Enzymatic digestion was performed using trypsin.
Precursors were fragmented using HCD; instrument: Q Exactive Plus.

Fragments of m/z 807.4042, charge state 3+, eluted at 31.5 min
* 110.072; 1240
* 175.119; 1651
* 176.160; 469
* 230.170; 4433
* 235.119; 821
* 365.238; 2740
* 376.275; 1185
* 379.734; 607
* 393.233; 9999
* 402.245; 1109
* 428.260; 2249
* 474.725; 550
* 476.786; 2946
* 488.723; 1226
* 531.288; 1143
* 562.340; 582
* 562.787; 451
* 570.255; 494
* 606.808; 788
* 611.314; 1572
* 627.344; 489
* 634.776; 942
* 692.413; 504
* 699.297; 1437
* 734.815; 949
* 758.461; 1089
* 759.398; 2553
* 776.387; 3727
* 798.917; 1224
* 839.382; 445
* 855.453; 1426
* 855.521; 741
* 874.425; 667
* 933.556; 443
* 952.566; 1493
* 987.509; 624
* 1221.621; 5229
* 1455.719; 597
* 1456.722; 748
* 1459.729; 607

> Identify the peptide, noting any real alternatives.
(tmt)-AM(ox)EFDHYEEAPPPVADK(tmt) (0.99)

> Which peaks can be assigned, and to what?
110.072 is immonium H; 230.170 is cleaved tag; 376.275 is y1; 379.734 is y5 2+; 428.260 is y6 2+; 476.786 is y7 2+; 488.723 is b6 2+; 562.340 is y3; 570.255 is b7 2+; 634.776 is b8 2+; 699.297 is b9 2+; 734.815 is b10 2+; 758.461 is y5; 839.382 is b5; 855.521 is y6; 952.566 is y7

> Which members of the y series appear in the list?
y1, y3, y5, y6 and y7.

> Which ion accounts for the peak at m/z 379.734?
The peak at m/z 379.734 is y5 2+: the last 5 residues (PVADK), charge 2+.

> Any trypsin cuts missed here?
It has none.

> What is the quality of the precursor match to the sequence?
Theory gives m/z 807.3997; the error is then +5.6 ppm.